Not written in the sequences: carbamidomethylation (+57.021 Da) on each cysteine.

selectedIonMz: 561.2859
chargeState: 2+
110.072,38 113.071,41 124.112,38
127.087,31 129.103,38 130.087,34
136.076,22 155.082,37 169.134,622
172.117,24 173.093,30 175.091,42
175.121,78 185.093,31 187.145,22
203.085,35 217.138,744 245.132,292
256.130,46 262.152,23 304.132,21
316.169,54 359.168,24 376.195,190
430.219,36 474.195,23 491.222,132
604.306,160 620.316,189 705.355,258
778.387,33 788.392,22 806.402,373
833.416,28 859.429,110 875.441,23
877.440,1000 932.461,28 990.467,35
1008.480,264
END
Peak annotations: internal AT-H2O 155.082, internal AT 173.093, internal MA-CO 175.091, y1 175.121, internal MA 203.085, a2 217.138, b2 245.132, y2 262.152, internal MAT 304.132, b3 316.169, y3-NH3 359.168, y3 376.195, y8-H2O++ 430.219, y4-NH3 474.195, y4 491.222, y5 604.306, y6 705.355, y7-H2O 788.392, y7 806.402, y8-H2O 859.429, y8 877.440, y9-H2O 990.467, y9 1008.480
Top hit: IMATTIDNSR
ID confidence: firm, 99%
Modified residues: none | Precursor mass error: +2.3 ppm | Cleavages seen: 9 of 9 | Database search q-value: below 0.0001 | Taxon: Homo sapiens | Neutral mass: 1120.557 Da | Stretches of unproven order: none

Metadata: This sample is of Homo sapiens origin. Conditions of this sample: material: integrin adhesion complexes from keratinocytes; time: 72 h culture; extract: DTBP-crosslinked integrin adhesion complex isolation, in-gel trypsin digestion. Proteins were cut into peptides with trypsin. Instrument = Q Exactive HF.